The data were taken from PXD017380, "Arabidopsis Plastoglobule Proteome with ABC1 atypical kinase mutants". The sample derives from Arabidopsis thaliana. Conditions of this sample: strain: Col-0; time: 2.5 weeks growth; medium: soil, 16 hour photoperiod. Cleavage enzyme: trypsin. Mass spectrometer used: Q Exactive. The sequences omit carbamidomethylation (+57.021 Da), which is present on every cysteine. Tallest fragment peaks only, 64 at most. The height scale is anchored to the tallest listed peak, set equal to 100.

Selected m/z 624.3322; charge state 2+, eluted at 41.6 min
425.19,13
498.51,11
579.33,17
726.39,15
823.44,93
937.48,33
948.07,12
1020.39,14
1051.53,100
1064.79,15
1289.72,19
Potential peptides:
#1 PVNNPFSFLGR [very high]
PTMs: none | Calculated monoisotopic mass: 1246.6459 Da | Mass error: +3.2 ppm | Matched intensity: 70% | Backbone bonds with an ion: 4 of 10 | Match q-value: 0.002 | From protein: 2-methyl-6-phytyl-1,4-hydroquinone methyltransferase, chloroplastic (VTE3, Q9LY74) | Position in protein: 297-307
Ions assigned: [(1051.53, "y9"), (823.44, "y7"), (937.48, "y8"), (726.39, "y6")]